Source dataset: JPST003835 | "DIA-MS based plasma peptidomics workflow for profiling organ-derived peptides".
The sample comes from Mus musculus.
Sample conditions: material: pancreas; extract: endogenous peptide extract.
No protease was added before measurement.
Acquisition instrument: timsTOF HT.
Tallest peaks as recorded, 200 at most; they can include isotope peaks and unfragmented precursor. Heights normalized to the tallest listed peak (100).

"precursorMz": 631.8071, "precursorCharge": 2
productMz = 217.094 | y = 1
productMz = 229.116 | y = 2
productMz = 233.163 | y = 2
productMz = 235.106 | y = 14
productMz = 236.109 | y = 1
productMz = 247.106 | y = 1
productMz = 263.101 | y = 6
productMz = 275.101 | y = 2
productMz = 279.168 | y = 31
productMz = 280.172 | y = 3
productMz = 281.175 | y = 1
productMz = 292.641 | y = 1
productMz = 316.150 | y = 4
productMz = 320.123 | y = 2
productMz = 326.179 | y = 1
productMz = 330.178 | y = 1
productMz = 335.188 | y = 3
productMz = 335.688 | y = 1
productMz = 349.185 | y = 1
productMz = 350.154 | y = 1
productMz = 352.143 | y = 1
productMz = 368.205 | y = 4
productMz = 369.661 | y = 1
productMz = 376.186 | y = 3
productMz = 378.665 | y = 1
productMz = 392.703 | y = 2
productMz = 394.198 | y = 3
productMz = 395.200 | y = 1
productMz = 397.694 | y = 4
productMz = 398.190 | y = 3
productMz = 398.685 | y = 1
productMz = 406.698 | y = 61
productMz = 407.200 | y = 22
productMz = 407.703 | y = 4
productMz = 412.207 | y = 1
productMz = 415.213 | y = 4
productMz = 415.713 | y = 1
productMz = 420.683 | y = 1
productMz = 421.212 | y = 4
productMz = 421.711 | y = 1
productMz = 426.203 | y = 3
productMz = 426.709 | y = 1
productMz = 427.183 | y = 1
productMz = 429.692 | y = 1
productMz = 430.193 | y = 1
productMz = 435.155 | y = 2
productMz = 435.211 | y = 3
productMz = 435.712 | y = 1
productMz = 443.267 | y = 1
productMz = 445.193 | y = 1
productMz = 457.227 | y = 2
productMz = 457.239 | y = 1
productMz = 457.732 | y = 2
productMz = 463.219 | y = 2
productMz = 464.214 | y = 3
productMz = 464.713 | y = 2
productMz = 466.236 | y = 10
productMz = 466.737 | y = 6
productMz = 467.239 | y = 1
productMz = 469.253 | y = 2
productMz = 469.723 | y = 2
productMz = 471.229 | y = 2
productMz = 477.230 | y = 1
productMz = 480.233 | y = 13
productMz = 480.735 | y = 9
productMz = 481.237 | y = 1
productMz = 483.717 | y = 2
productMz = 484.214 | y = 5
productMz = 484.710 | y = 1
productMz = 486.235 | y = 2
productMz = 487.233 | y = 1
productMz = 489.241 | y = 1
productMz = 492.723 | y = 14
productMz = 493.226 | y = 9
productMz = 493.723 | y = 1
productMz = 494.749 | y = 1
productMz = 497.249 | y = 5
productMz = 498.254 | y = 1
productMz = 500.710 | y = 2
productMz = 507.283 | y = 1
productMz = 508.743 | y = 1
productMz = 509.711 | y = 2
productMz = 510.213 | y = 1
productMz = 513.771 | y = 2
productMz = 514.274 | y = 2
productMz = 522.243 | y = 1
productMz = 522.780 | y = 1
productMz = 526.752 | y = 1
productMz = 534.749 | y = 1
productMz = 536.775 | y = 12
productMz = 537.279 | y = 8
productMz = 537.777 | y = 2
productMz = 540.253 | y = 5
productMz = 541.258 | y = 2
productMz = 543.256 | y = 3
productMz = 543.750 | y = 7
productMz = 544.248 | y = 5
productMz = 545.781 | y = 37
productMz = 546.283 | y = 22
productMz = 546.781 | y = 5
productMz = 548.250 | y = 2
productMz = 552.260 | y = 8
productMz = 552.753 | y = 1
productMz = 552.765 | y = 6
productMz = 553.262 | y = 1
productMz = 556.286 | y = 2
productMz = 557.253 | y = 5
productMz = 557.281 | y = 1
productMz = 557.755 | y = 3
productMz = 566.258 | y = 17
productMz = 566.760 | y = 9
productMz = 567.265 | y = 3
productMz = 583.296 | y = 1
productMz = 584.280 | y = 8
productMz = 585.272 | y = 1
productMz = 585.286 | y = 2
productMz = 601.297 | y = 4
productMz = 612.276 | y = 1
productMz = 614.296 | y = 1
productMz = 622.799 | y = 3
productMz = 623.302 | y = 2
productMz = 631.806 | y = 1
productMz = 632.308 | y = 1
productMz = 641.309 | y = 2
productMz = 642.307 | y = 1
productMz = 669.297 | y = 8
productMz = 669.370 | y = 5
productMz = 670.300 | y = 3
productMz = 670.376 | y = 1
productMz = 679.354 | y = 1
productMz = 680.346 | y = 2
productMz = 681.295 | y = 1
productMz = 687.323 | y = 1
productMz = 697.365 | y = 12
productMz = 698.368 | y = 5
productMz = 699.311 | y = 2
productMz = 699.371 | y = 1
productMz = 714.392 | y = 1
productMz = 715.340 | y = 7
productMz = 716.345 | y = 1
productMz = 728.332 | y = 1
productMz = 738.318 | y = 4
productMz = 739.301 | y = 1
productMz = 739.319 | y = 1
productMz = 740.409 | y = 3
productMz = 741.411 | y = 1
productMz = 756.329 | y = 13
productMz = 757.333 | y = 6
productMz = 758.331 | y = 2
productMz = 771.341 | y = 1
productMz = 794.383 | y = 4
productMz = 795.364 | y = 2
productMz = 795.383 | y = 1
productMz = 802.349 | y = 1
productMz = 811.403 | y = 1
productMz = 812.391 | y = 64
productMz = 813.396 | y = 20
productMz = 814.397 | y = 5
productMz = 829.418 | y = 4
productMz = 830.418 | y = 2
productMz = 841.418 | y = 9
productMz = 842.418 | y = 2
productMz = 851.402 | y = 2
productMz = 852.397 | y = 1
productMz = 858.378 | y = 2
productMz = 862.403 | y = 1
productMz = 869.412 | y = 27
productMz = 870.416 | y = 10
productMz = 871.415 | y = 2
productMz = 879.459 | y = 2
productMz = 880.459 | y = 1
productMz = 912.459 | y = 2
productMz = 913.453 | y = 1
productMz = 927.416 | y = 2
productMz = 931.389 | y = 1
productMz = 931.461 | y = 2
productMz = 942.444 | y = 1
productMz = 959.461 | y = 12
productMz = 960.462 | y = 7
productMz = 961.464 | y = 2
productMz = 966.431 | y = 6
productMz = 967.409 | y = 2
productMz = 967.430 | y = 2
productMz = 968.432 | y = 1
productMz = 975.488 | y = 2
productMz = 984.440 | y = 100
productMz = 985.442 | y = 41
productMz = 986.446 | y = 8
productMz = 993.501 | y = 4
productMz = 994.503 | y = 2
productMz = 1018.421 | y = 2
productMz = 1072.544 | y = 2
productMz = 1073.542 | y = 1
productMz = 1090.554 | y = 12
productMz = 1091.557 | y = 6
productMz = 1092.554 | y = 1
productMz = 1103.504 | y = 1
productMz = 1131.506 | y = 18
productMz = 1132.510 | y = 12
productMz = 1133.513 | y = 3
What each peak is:
| m/z | ion |
|---|---|
| 235.11 | internal DF-CO |
| 236.11 | internal DF-CO 13C |
| 263.10 | internal DF |
| 279.17 | y2 |
| 280.17 | y2 13C |
| 281.18 | y2 13C2 |
| 316.15 | internal SLD |
| 368.21 | internal PNR |
| 369.66 | b7-H2O²⁺ |
| 376.19 | y3-H2O |
| 378.67 | b7²⁺ |
| 394.20 | y3 |
| 395.20 | y3 13C |
| 426.20 | b8-H2O²⁺ |
| 435.21 | b8²⁺ |
| 435.71 | b8²⁺ 13C |
| 445.19 | internal ESLD |
| 463.22 | internal SLDF |
| 483.72 | b9-H2O²⁺ |
| 484.21 | b9-NH3²⁺ |
| 492.72 | b9²⁺ |
| 493.23 | b9²⁺ 13C |
| 493.72 | b9²⁺ 13C2 |
| 497.25 | y8²⁺ |
| 507.28 | y4 |
| 522.24 | b5-H2O |
| 536.78 | y9-H2O²⁺ |
| 537.28 | y9-H2O²⁺ 13C |
| 537.78 | y9-H2O²⁺ 13C2 |
| 540.25 | b5 |
| 541.26 | b5 13C |
| 545.78 | y9²⁺ |
| 546.28 | y9²⁺ 13C |
| 546.78 | y9²⁺ 13C2 |
| 557.25 | b10-H2O²⁺ |
| 557.76 | b10-H2O²⁺ 13C |
| 566.26 | b10²⁺ |
| 566.76 | b10²⁺ 13C |
| 567.27 | b10²⁺ 13C2 |
| 584.28 | internal PNRES |
| 585.29 | internal PNRES 13C |
| 622.80 | p-H2O²⁺ |
| 623.30 | p-H2O²⁺ 13C |
| 631.81 | p²⁺ |
| 632.31 | p²⁺ 13C |
| 669.30 | b6 |
| 670.30 | b6 13C |
| 697.37 | internal PNRESL |
| 698.37 | internal PNRESL 13C |
| 699.37 | internal PNRESL 13C2 |
| 728.33 | a7 |
| 738.32 | b7-H2O |
| 739.30 | b7-NH3 |
| 739.32 | b7-H2O 13C |
| 756.33 | b7 |
| 757.33 | b7 13C |
| 758.33 | b7 13C2 |
| 841.42 | a8 |
| 842.42 | a8 13C |
| 851.40 | b8-H2O |
| 869.41 | b8 |
| 870.42 | b8 13C |
| 871.42 | b8 13C2 |
| 879.46 | y7 |
| 880.46 | y7 13C |
| 966.43 | b9-H2O |
| 967.41 | b9-NH3 |
| 967.43 | b9-H2O 13C |
| 968.43 | b9-H2O 13C2 |
| 975.49 | y8-H2O |
| 984.44 | b9 |
| 985.44 | b9 13C |
| 986.45 | b9 13C2 |
| 993.50 | y8 |
| 994.50 | y8 13C |
| 1072.54 | y9-H2O |
| 1073.54 | y9-H2O 13C |
| 1090.55 | y9 |
| 1091.56 | y9 13C |
| 1092.55 | y9 13C2 |
| 1131.51 | b10 |
| 1132.51 | b10 13C |
| 1133.51 | b10 13C2 |
Top candidate: GDPNRESLDFL (almost certain)
Modified residues: none; Calculated mass: 1261.5939 Da; Cleavages seen: 9 of 10; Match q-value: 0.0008; Species: Mus musculus; Precursor neutral mass: 1261.600 Da; Stretches of unproven order: G1-D2